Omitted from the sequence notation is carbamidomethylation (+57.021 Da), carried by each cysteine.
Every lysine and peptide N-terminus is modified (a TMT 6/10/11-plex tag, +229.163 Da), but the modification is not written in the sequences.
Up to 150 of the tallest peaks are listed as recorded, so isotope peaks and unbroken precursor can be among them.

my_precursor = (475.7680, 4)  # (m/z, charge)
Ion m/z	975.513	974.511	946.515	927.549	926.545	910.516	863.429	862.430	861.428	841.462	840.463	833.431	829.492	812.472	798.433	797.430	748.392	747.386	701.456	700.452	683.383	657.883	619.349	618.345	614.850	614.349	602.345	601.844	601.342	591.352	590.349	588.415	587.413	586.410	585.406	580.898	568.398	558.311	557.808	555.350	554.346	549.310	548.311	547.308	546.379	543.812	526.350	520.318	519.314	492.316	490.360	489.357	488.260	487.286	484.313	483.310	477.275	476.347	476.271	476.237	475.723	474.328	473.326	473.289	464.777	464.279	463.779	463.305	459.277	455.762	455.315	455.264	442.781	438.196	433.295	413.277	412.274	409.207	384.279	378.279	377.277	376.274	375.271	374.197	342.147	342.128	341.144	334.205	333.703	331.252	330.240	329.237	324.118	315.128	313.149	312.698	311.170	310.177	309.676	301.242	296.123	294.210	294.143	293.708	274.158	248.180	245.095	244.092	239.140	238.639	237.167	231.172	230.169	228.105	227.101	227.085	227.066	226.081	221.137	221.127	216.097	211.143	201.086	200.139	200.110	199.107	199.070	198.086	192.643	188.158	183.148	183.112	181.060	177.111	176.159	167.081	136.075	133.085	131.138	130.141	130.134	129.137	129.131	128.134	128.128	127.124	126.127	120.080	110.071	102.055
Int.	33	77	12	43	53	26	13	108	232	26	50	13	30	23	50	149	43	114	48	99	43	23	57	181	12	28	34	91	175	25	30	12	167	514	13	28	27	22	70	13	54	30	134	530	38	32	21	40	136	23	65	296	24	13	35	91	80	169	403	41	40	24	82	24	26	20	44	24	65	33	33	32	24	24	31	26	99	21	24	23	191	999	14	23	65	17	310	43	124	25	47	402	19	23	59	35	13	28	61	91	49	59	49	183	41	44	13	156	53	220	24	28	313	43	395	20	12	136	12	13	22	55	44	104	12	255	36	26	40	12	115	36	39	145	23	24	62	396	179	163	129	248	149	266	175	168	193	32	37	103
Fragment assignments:
376.27	y1 +K
489.36	y2 +L
586.41	y3 +P
293.71	y3^2
700.45	y4 +N
829.49	y5 +E
926.55	y6 +P
463.78	y6^2
329.24	b1 +V
547.31	b3 +M(ox)A
618.35	b4 +A
747.39	b5 +E
861.43	b6 +N
974.51	b7 +I
568.40	y3-18
812.47	y5-17
455.26	y6-17^2
412.27	b2-64
483.31	b3-64
554.35	b4-64
797.43	b6-64
910.52	b7-64
301.24	a1
519.31	a3
590.35	a4
833.43	a6
946.52	a7
183.15	IP-28 internal
199.11	PE-28 internal
201.09	AE internal
211.14	IP internal
216.10	EN-28 internal
226.08	EN-18 internal
227.10	PE internal
244.09	EN internal
315.13	AEN internal
341.14	PEN internal
438.20	PENP internal
102.06	imm. E
230.17	whole tag
126.13	reporter
127.12	reporter
128.13	reporter
128.13	reporter
129.13	reporter
129.14	reporter
130.13	reporter
130.14	reporter
131.14	reporter
200.11	PE-28 internal 13C
227.09	EN-18 internal 13C
228.11	PE internal 13C
231.17	whole tag 13C
245.10	EN internal 13C
294.21	y3^2 13C
330.24	b1 13C
342.15	PEN internal 13C
377.28	y1 13C
378.28	y1 13C2
413.28	b2-64 13C
455.76	y6-17^2 13C
464.28	y6^2 13C
484.31	b3-64 13C
490.36	y2 13C
520.32	a3 13C
548.31	b3 13C
549.31	b3 13C2
555.35	b4-64 13C
587.41	y3 13C
588.42	y3 13C2
619.35	b4 13C
701.46	y4 13C
748.39	b5 13C
798.43	b6-64 13C
862.43	b6 13C
863.43	b6 13C2
927.55	y6 13C
975.51	b7 13C
Best match: VM(ox)AAENIPENPLK (prob. 99%)
Share of listed intensity explained: 71% | Bonds covered: 11 of 12 | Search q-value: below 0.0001 | From protein: Signal transducer and activator of transcription 1 (Stat1, P42225) | Taxon: Mus musculus | Measured neutral mass: 1899.043 Da

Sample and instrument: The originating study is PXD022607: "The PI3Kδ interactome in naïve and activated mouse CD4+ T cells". The sample derives from Mus musculus. Conditions of this sample: material: CD4+ T cell blasts; extract: streptavidin affinity purification; mixed: p110δ-AviTag vs control pull-down, unstimulated vs TCR-stimulated. Proteins were digested with trypsin. Instrument: Q Exactive Plus, HCD.